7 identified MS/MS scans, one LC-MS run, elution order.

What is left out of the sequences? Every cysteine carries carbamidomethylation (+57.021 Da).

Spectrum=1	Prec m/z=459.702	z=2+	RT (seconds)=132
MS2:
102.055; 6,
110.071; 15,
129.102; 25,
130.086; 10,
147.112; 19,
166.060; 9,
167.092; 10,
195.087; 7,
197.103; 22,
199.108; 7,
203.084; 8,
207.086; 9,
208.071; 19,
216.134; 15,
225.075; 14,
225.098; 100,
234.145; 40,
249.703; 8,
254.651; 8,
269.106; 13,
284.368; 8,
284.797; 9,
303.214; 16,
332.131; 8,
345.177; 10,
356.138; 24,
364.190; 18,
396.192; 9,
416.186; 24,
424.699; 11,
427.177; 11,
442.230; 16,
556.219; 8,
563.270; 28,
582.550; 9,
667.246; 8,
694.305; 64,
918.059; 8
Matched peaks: imm. E 102.055 | imm. H 110.071 | y1-H2O 129.102 | y1-NH3 130.086 | y1 147.112 | a2 197.103 | internal MA 203.084 | b2-H2O 207.086 | y2-H2O 216.134 | b2 225.098 | y2 234.145 | internal HM 269.106 | y3-H2O 345.177 | b3 356.138 | y7^2+ 416.186 | b4 427.177 | b5 556.219 | y5 563.270 | b6-H2O 667.246 | y6 694.305
Leading candidate: SHMAEESK
How sure: 0.99
Bond coverage: 7 of 7

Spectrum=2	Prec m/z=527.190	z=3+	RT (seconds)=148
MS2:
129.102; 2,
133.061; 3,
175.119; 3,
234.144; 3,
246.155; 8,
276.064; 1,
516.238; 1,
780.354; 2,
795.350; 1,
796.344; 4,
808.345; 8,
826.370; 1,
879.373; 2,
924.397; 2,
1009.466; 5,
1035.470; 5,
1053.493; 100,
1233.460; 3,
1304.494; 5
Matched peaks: y1-H2O 129.102 | y2 234.144 | b2 276.064 | y8-H2O 808.345 | y8 826.370 | y11 1233.460 | y12 1304.494
Leading candidate: DCACSCHEGGPDSK
How sure: 0.90
Bond coverage: 4 of 13

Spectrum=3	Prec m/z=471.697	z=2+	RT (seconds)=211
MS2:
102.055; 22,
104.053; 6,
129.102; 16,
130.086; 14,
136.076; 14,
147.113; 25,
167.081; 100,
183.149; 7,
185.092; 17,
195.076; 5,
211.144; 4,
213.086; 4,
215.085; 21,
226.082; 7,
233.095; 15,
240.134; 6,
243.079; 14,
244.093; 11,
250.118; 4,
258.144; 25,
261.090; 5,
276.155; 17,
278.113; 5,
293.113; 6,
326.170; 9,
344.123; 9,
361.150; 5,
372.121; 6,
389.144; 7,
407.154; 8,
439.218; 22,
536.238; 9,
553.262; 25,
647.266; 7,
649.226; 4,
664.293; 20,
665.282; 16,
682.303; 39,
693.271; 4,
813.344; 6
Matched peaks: a1 102.055 | imm. M 104.053 | y1-H2O 129.102 | y1-NH3 130.086 | imm. Y 136.076 | y1 147.113 | internal EN-H2O 226.082 | a2 233.095 | b2-H2O 243.079 | internal EN 244.093 | internal NY-CO 250.118 | y2-H2O 258.144 | b2 261.090 | y2 276.155 | internal NY 278.113 | internal YE 293.113 | b3-H2O 372.121 | internal ENY-H2O 389.144 | internal ENY 407.154 | y3 439.218 | y4-NH3 536.238 | y4 553.262 | b5-H2O 649.226 | y5-H2O 664.293 | y5-NH3 665.282 | y5 682.303 | y6 813.344
Leading candidate: EMENYEK
How sure: 0.99
Bond coverage: 6 of 6

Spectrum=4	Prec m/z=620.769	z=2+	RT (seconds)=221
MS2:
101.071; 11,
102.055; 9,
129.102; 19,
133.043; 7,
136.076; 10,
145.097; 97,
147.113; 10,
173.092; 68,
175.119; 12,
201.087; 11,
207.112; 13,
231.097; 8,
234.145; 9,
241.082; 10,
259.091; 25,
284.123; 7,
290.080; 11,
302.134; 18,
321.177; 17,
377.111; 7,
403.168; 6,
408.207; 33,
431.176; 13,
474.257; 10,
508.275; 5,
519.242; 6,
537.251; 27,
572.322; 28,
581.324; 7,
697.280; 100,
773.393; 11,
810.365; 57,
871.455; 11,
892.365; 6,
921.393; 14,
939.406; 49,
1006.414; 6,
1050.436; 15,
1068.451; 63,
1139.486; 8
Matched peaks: imm. E 102.055 | y1-H2O 129.102 | imm. C(cam) 133.043 | a2 145.097 | y1 147.113 | b2 173.092 | internal AE 201.087 | internal EE-CO 231.097 | y2 234.145 | internal EE-H2O 241.082 | internal EE 259.091 | b3-H2O 284.123 | internal CE 290.080 | b3 302.134 | y3 321.177 | internal CES 377.111 | y4 408.207 | b4 431.176 | y5-H2O 519.242 | y5 537.251 | y6 697.280 | y7 810.365 | y8-H2O 921.393 | y8 939.406 | y9-H2O 1050.436 | y9 1068.451 | y10 1139.486
Leading candidate: TAEEICESSSK
How sure: 0.99
Bond coverage: 10 of 10

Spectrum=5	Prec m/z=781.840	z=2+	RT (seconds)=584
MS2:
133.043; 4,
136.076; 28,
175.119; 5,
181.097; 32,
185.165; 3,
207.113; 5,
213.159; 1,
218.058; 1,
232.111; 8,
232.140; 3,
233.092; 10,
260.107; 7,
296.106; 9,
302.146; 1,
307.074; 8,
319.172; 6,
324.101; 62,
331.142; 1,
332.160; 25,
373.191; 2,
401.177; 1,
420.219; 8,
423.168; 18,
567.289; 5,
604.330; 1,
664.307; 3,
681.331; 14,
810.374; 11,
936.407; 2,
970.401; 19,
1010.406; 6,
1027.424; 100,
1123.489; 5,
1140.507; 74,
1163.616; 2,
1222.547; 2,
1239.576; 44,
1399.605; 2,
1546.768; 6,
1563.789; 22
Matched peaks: imm. C(cam) 133.043 | imm. Y 136.076 | y1 175.119 | internal VL-CO 185.165 | internal VL 213.159 | internal GC 218.058 | internal CV-CO 232.111 | y2 232.140 | internal CV 260.107 | a2 296.106 | y3-NH3 302.146 | y3 319.172 | b2 324.101 | internal LGC 331.142 | y6-H2O^2+ 332.160 | internal CVL 373.191 | y4 420.219 | b3 423.168 | y5 567.289 | y6-NH3 664.307 | y6 681.331 | y7 810.374 | y8 970.401 | y9-NH3 1010.406 | y9 1027.424 | y10-NH3 1123.489 | y10 1140.507 | y11-NH3 1222.547 | y11 1239.576 | y12 1399.605
Leading candidate: YCVLGCENFTSGR
How sure: 0.99
Bond coverage: 12 of 12

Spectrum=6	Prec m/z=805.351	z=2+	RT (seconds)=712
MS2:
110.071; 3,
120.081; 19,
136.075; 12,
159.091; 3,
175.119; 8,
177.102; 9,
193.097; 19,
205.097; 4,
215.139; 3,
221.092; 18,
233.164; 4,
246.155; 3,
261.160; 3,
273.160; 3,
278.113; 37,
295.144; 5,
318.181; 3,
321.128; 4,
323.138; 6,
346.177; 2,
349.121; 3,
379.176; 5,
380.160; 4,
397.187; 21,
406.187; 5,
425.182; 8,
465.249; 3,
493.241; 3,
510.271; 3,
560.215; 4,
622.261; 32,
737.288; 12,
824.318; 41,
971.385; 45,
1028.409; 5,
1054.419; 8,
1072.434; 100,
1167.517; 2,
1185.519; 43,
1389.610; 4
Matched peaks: imm. F 120.081 | imm. Y 136.075 | y1 175.119 | internal GF-CO 177.102 | a2 193.097 | internal GF 205.097 | internal IT 215.139 | b2 221.092 | internal FI-CO 233.164 | y2 246.155 | internal FI 261.160 | b3 278.113 | internal GFI 318.181 | a4 397.187 | y3 406.187 | b4 425.182 | y5 622.261 | y6 737.288 | y7 824.318 | y8 971.385 | y9-H2O 1054.419 | y9 1072.434 | y10-H2O 1167.517 | y10 1185.519 | y12 1389.610
Leading candidate: GYGFITFSDSECAR
How sure: 0.99
Bond coverage: 11 of 13

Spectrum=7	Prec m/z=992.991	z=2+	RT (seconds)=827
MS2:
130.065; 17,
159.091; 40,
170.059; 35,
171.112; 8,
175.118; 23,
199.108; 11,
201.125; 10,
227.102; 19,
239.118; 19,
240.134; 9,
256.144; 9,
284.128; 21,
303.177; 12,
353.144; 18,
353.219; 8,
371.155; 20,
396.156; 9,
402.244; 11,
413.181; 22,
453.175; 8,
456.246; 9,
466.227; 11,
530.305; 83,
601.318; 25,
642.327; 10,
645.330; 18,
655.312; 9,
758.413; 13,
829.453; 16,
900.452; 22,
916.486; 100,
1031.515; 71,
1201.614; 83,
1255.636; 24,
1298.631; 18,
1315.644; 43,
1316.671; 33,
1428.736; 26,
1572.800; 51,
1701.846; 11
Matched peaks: imm. W 159.091 | internal GL 171.112 | y1 175.118 | internal PE-CO 199.108 | internal SL 201.125 | internal PE 227.102 | a2 256.144 | y2 303.177 | internal PEGS 371.155 | y3 402.244 | b3 413.181 | internal LDQV 456.246 | y4 530.305 | y11^2+ 601.318 | y5 645.330 | y6 758.413 | y7 829.453 | y8 916.486 | y9 1031.515 | y11 1201.614 | y12-NH3 1298.631 | y12 1315.644 | y13 1428.736 | y15 1572.800 | y16 1701.846
Leading candidate: WPEGSLNGLDSALDQVQR
How sure: 0.99
Bond coverage: 14 of 17

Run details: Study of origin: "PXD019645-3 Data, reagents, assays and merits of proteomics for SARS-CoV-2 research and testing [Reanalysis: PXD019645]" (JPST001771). Experimental condition: material: cells. Digestion: trypsin. These spectra were measured on Orbitrap Fusion Lumos.